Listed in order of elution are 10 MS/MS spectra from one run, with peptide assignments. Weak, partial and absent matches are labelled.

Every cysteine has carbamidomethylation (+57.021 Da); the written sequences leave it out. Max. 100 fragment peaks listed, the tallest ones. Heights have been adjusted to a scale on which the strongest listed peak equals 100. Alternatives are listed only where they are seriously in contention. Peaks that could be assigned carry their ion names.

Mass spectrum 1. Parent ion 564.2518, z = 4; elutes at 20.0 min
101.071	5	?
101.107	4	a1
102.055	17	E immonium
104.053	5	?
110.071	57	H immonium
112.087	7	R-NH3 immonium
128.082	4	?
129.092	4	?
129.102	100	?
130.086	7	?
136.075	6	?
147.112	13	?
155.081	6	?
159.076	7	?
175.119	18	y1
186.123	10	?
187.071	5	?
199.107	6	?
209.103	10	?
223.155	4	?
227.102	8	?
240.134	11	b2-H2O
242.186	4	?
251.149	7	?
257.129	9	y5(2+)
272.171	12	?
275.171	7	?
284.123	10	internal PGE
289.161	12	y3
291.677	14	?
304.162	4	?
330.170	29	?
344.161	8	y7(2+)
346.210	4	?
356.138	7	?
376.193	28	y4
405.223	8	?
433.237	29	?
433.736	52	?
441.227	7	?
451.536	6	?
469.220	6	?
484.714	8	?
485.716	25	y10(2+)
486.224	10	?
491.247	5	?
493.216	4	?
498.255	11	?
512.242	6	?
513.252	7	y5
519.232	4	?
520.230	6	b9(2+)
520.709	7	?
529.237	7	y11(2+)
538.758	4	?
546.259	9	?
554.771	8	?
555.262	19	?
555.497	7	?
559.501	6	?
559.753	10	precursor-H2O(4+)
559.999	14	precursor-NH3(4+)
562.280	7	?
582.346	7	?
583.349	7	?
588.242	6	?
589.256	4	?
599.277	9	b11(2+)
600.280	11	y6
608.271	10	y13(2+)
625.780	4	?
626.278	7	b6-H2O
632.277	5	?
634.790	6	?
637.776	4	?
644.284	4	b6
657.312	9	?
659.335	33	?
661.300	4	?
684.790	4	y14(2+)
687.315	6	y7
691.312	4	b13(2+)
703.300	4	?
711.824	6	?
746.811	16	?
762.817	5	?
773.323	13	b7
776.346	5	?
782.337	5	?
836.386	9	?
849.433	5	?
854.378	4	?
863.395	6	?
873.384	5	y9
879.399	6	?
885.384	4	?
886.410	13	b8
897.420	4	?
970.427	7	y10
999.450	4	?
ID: KEGEEAELH[+15.9949]ASSPGESSHSGGR
Confidence: 40%

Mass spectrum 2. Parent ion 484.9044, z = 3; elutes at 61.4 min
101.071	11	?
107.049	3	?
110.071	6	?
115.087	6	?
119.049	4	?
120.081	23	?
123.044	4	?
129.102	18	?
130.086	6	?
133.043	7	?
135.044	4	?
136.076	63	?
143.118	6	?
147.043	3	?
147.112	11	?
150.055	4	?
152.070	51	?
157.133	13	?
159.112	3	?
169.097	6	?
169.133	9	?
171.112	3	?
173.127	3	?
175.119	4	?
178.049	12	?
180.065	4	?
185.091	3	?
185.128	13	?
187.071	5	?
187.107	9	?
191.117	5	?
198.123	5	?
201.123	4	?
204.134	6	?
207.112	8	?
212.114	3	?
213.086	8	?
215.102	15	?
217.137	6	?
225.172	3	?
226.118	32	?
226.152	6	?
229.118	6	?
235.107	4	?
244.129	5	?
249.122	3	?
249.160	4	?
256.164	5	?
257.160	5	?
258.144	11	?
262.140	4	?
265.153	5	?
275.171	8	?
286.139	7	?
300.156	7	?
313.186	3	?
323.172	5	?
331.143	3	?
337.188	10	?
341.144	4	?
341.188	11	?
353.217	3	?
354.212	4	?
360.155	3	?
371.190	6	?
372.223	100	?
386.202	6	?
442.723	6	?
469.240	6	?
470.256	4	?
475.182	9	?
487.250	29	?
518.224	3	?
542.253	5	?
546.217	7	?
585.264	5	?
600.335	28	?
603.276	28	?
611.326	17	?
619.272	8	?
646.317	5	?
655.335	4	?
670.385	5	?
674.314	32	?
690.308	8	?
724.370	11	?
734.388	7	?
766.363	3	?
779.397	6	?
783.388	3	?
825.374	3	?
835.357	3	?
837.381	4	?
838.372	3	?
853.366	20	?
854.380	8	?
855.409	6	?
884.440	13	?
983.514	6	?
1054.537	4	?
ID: unidentified

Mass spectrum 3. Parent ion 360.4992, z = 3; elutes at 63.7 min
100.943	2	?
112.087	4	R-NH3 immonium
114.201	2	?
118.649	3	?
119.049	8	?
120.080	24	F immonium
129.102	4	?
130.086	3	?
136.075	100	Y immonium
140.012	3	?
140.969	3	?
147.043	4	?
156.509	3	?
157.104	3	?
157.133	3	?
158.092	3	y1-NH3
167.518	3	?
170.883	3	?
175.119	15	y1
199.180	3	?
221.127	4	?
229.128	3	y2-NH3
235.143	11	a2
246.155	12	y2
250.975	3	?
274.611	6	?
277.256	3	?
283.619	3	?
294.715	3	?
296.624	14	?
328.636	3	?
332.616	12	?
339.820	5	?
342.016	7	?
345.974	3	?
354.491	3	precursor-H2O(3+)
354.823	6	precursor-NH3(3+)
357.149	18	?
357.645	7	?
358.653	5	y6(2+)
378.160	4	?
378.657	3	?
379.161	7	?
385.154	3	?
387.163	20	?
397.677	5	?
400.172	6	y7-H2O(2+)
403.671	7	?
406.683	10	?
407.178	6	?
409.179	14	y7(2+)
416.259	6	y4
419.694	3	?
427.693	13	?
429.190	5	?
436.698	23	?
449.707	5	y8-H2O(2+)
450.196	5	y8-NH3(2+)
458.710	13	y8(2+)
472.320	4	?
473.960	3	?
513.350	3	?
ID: YVTFDGIAR + a calcium ion in place of two protons (+37.947 Da) (site open)
Confidence: 90%
Organism: Marchantia polymorpha

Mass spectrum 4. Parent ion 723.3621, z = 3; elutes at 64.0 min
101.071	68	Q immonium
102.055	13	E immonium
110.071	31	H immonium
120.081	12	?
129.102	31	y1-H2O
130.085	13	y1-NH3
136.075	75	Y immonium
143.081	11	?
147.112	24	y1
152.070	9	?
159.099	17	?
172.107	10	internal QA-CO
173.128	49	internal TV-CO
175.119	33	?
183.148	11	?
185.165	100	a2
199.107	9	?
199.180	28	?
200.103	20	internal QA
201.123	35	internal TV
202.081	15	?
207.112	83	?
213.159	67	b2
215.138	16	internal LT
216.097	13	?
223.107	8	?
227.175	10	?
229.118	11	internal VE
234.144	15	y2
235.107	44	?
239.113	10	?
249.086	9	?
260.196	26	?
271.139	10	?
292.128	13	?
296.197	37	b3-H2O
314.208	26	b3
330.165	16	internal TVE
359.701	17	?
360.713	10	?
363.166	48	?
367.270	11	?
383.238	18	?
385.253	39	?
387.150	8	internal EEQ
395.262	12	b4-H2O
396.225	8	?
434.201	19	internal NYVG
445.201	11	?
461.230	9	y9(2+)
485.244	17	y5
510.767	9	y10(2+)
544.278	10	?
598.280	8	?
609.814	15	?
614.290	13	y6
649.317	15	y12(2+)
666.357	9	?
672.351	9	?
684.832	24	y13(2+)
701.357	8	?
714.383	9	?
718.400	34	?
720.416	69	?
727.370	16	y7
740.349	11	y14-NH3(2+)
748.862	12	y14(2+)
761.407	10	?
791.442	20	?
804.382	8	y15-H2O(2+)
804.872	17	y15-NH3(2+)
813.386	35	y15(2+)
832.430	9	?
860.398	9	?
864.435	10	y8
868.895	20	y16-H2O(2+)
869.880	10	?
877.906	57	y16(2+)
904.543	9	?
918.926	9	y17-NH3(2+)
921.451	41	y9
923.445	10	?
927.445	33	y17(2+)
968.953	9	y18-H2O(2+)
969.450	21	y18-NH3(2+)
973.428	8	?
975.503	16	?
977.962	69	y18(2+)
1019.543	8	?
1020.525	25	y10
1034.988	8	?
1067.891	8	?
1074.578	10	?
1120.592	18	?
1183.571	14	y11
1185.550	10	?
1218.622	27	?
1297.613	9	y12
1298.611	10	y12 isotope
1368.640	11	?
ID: VLTVEEQANYVGHLEGGHSK with an M+1 precursor
Confidence: 99%
Formula: C94H147N27O32; Matched intensity: 57%; Organism: Marchantia polymorpha

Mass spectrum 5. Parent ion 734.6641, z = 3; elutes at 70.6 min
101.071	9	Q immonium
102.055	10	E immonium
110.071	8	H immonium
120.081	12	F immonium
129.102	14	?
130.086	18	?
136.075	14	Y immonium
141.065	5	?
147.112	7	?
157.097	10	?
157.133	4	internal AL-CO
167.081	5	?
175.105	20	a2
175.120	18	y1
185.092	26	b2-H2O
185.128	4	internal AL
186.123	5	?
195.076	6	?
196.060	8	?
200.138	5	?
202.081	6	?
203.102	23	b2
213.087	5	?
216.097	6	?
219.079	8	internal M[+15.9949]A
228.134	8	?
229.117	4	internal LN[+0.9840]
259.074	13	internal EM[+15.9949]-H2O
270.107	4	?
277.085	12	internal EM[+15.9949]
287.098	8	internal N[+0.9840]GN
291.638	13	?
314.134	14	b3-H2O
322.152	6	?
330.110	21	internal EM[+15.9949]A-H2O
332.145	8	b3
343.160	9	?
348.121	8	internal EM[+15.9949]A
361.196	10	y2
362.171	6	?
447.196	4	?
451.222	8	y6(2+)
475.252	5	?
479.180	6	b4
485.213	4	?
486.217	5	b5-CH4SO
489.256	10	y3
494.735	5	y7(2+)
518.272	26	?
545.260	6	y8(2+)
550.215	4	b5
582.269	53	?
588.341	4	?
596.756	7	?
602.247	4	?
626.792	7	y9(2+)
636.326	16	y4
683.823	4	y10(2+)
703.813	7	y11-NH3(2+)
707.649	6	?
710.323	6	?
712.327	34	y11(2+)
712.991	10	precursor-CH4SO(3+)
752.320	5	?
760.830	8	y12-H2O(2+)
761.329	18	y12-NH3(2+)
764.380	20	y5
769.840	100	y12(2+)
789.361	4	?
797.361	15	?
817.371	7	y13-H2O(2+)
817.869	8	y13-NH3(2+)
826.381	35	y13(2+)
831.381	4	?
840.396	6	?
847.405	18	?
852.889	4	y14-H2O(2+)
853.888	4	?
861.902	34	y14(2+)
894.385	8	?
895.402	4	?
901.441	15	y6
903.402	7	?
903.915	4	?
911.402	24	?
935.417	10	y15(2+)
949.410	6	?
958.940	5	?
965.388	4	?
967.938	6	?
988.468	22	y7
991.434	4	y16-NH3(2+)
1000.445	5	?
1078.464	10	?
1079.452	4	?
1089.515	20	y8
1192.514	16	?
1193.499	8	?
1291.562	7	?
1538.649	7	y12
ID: TTEM[+15.9949]ALN[+0.9840]GNYTSHQFQWR with an M+1 precursor
Confidence: 90%
Formula: C95H137N27O32S; Matched intensity: 61%; Organism: Marchantia polymorpha

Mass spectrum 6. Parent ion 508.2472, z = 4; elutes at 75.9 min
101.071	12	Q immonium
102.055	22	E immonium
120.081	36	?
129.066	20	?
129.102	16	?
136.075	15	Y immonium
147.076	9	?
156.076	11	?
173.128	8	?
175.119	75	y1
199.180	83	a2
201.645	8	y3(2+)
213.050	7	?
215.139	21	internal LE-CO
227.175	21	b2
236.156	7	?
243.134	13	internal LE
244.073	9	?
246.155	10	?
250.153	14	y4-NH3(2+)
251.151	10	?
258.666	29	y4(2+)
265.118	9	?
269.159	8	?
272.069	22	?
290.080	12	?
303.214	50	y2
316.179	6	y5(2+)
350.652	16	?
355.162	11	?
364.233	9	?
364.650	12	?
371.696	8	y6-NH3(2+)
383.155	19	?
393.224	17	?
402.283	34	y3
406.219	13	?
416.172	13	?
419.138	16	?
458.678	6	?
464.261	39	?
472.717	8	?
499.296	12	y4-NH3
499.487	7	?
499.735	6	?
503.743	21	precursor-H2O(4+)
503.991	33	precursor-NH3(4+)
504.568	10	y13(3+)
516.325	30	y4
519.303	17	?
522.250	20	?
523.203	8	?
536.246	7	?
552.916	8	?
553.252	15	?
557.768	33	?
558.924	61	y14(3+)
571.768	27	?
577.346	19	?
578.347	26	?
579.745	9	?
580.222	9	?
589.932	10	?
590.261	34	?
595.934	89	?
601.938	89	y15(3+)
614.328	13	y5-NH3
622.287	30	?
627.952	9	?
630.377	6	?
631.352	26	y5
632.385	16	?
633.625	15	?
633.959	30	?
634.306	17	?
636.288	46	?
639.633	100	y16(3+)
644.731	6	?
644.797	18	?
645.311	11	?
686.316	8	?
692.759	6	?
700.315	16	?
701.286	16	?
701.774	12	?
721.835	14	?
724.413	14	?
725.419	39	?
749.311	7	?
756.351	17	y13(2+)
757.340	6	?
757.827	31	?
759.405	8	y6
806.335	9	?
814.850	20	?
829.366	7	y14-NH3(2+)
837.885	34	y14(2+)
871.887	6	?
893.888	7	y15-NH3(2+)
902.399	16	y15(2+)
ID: LLEYGNMLVAEQDNVKR with a calcium ion in place of two protons (+37.947 Da); the site is not settled
Confidence: 90%

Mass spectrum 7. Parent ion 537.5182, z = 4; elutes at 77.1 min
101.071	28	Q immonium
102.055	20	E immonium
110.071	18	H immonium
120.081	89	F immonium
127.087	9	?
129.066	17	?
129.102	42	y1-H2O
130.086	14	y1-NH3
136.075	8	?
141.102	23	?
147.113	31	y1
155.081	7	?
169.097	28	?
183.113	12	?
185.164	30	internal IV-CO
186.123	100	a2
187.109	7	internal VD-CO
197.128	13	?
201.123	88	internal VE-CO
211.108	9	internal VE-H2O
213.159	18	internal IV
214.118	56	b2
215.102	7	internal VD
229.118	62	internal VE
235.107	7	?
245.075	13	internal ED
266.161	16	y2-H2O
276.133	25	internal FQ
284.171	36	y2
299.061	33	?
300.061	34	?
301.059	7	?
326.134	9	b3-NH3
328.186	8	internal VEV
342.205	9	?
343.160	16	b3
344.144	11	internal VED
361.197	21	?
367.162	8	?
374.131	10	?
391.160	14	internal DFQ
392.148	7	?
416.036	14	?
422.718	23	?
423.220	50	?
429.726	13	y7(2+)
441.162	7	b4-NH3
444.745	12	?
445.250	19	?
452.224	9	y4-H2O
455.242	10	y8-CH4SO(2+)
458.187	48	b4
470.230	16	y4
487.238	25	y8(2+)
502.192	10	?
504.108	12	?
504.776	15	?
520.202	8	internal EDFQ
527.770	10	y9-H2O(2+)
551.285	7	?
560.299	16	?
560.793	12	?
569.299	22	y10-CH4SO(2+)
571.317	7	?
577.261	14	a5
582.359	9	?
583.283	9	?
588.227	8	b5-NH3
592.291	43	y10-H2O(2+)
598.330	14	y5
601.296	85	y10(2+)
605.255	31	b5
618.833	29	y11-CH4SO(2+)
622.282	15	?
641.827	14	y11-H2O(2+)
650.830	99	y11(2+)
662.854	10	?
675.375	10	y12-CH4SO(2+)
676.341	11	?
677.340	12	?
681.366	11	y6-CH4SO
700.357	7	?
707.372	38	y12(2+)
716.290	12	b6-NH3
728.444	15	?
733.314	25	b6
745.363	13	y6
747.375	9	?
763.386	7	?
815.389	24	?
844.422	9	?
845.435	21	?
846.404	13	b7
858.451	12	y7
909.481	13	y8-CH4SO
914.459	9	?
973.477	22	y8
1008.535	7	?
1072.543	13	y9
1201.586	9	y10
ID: NVEDFQIVEVDLM[+15.9949]KGEHK with an M+1 precursor
Confidence: 99%
Formula: C93H148N24O32S; Matched intensity: 70%; Organism: Marchantia polymorpha

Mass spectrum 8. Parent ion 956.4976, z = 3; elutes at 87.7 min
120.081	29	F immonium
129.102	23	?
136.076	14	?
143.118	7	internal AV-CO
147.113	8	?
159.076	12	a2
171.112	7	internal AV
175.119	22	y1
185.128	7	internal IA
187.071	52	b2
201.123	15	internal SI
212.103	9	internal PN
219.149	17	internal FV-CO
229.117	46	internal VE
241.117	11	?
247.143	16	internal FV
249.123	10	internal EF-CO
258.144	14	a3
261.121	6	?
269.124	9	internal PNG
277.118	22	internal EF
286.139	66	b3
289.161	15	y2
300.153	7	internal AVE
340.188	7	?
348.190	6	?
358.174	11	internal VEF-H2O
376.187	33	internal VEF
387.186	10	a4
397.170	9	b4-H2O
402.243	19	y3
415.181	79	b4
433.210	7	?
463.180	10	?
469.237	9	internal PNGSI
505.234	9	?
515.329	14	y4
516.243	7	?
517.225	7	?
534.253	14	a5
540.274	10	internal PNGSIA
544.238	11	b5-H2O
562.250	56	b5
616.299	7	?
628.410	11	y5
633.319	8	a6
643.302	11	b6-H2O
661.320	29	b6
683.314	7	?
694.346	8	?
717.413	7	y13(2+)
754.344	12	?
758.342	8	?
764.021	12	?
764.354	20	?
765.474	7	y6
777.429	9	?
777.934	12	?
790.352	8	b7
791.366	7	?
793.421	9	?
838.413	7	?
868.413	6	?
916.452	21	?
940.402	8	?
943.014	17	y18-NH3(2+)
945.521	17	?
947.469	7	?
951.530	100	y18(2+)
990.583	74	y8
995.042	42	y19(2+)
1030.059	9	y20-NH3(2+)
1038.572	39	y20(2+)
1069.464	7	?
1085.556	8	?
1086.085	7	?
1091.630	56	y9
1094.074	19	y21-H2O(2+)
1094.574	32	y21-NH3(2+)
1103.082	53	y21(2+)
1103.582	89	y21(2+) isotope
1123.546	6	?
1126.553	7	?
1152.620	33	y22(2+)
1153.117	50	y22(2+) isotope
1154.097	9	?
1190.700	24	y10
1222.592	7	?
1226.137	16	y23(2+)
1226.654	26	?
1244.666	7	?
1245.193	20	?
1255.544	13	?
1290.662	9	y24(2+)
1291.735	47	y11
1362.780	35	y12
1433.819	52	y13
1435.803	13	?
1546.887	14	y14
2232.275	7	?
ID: DAVEFVESSPNGSIAATVTPQHLLLNR with an M+2 precursor
Confidence: 99%
Formula: C125H201N35O42; Matched intensity: 78%

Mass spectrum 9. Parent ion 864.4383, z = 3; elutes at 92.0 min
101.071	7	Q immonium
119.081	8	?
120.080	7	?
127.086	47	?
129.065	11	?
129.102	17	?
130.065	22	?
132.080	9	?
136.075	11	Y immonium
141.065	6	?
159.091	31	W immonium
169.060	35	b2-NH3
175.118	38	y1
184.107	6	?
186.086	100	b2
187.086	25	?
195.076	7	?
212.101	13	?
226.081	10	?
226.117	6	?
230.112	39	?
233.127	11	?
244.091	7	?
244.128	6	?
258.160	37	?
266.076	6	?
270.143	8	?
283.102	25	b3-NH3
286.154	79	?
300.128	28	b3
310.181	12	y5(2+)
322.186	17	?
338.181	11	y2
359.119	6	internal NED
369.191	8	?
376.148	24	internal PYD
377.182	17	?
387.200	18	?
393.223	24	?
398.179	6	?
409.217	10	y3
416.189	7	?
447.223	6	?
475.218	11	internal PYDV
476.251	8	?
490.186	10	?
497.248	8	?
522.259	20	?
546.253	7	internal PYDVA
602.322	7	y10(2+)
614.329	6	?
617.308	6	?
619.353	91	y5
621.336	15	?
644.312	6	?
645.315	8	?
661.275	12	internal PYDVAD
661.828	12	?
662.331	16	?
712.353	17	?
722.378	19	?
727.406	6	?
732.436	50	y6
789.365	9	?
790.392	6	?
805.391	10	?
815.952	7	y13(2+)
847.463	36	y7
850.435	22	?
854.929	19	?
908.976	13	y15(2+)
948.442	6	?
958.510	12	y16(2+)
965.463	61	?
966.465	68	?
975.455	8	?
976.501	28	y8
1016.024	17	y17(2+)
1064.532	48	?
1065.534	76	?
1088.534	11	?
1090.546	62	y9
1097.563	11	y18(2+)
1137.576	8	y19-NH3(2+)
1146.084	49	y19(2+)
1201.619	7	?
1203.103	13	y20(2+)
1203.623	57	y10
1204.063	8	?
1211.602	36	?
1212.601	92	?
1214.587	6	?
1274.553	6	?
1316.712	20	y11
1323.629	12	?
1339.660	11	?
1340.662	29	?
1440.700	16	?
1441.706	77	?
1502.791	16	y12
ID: GQNPYDVADKWLLNEDLPLAYR with an M+1 precursor
Confidence: 99%
Formula: C118H176N30O36; Matched intensity: 40%; Organism: Marchantia polymorpha

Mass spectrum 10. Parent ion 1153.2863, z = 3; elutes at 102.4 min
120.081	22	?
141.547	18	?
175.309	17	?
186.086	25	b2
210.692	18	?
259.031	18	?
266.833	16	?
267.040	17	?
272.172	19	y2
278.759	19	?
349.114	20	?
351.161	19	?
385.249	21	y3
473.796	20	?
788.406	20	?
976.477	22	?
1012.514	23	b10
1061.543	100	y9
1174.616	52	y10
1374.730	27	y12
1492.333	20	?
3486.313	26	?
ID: NADALETALLLSGATIVDQSVSIIPMEGYVLPR with an M+1 precursor
Confidence: 60%

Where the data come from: The material is from Marchantia polymorpha. Recorded for this sample: run type: fraction series; material: thallus with rhizoids; pooled conditions: Tak-1, Tak-2, Mpfer-1, Mpmri-1; extract: strong cation exchange fractionation; fraction: SCX fraction 8. Enzyme used for proteolysis: trypsin. Instrument = Q Exactive Plus; fragmentation = HCD.